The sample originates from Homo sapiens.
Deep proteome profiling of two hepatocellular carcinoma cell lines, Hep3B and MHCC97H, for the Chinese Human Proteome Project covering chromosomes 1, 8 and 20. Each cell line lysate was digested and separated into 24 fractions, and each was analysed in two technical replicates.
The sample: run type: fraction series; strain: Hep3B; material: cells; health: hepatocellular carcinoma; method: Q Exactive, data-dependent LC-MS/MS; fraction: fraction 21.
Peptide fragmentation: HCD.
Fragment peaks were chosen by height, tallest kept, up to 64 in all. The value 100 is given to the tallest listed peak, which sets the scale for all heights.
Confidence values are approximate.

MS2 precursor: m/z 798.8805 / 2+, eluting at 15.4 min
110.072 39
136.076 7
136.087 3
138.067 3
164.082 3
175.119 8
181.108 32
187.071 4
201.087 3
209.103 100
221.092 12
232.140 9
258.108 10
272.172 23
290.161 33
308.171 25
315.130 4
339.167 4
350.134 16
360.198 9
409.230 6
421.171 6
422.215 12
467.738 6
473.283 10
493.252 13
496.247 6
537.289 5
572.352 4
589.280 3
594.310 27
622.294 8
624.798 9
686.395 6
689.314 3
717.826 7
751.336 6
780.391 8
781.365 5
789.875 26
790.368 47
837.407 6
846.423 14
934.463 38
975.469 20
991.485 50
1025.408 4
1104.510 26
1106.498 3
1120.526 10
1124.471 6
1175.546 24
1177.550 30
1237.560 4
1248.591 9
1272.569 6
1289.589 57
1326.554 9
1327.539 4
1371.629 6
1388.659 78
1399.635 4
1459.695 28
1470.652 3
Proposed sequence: HAVNAEEC[Carbamidomethyl]NVLQGR
Conf.: 0.99
Precursor mass error: -0.6 ppm
Intensity explained: 66%
Species: Homo sapiens
Neutral mass: 1595.746 Da
Annotation: y1 at 175.119 | y2 at 232.140 | y3 at 360.198 | y4 at 473.283 | y5 at 572.352 | y6 at 686.395 | y7 at 846.423 | y8 at 975.469 | y9 at 1104.510 | y10 at 1175.546 | y11 at 1289.589 | y12 at 1388.659 | y13 at 1459.695 | b2 at 209.103 | b3 at 308.171 | b4 at 422.215 | b5 at 493.252 | b6 at 622.294 | b7 at 751.336 | b9 at 1025.408 | b10 at 1124.471 | b11 at 1237.560 | y11-NH3 at 1272.569 | y12-NH3 at 1371.629 | b3-H2O at 290.161 | a2 at 181.108 | parent-H2O^2+ at 789.875 | parent-NH3^2+ at 790.368 | int. AE at 201.087 | int. NAE at 315.130 | Imm-H at 110.072
Another precursor seems to contribute: YGEAGEGPGWGGAHPR, charge 2, m/z 799.36; its peaks: b2 at 221.092 | y2 at 272.172 | b3 at 350.134 | y3 at 409.230 | b4 at 421.171 | y5 at 537.289 | y6 at 594.310 | y7 at 780.391 | y8 at 837.407 | y9 at 934.463 | y10 at 991.485 | y11 at 1120.526 | y12 at 1177.550 | y13 at 1248.591 | b14 at 1326.554